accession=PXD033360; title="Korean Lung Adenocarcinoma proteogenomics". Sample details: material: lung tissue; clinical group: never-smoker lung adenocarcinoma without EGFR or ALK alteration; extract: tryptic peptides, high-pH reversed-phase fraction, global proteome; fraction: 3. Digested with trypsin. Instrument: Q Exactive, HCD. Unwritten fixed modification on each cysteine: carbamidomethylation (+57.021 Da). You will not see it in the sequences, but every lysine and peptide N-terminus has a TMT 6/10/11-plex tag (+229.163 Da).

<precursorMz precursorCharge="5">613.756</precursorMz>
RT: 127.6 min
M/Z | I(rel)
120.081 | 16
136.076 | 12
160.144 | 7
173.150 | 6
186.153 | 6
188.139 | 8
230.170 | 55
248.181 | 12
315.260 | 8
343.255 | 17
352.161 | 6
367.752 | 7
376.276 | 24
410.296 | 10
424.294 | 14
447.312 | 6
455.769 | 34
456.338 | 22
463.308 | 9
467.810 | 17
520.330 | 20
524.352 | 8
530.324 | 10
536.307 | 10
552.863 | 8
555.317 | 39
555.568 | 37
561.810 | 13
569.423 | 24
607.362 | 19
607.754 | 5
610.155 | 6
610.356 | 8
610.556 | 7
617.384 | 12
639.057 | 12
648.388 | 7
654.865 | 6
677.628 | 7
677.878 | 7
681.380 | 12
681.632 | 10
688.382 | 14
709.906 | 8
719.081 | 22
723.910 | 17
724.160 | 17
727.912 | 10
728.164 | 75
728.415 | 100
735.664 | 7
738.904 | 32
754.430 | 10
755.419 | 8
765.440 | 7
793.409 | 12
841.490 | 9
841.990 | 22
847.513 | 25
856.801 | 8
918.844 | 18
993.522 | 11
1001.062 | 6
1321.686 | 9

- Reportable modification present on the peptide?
  No, none.

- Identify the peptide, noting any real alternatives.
  LLIYDNNKRPSGIPDRFSGSK (prob. 99%)

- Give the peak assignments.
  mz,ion
120.081,imm. F
136.076,imm. Y
230.170,whole tag
315.260,a_1
343.255,b_1
376.276,y_1
455.769,y_6(2+)
456.338,b_2
463.308,y_2
520.330,y_3
530.324,b_9(3+)
561.810,y_8(2+)
569.423,b_3
607.362,y_4
610.155,parent-H2O(5+)
610.356,parent-NH3(5+)
610.556,parent-NH3(5+) iso1
648.388,b_13(3+)
719.081,b_15(3+)
738.904,y_12(2+)
754.430,y_5
847.513,b_5